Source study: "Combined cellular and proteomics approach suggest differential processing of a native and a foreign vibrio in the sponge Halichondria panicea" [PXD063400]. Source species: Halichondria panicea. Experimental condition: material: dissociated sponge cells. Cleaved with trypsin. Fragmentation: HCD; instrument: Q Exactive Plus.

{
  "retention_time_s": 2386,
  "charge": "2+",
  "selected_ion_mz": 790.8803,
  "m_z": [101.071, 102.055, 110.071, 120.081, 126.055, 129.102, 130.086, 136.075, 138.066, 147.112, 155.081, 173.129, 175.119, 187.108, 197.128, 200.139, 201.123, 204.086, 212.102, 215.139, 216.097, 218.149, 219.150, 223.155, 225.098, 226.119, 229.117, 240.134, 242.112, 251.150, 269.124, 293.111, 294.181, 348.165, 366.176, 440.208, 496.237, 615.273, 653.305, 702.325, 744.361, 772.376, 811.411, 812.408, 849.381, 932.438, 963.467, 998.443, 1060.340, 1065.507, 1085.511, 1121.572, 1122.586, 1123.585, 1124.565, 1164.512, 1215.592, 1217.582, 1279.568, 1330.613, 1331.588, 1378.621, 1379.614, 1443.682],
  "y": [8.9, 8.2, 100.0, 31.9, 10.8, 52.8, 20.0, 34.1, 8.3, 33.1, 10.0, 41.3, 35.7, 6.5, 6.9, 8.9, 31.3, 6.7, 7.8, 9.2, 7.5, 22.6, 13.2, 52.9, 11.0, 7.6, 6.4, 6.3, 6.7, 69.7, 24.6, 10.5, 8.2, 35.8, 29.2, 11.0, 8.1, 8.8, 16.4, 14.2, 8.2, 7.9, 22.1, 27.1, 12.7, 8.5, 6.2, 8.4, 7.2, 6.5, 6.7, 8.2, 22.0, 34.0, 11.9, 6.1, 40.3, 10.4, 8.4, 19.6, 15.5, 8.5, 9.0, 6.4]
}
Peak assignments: y(1) +K 147.112; y(2) +A 218.149; y(4) +YD 496.237; y(11) 1215.592; y(12) +D 1330.613; b(2) +HL 251.150; b(3) +D 366.176; y(1)-H2O 129.102; y(1)-NH3 130.086; y(2)-H2O 200.139; y(2)-NH3 201.123; b(3)-H2O 348.165; a(2) 223.155; internal-TL-H2O 197.128; internal-TL 215.139; internal-LD 229.117; internal-PSG 242.112; Imm-H 110.071; Imm-Y 136.075
Candidates, best first:
* HLDPSGTYTLYDAK: fairly confident
Modified residues: none | Intensity explained: 50% | Bonds covered: 5 of 13 | Protein match: Proteasome subunit alpha type (A0A3Q8QFZ6) | Order taken from the database: H1-L2, P4-L10, Y11-D12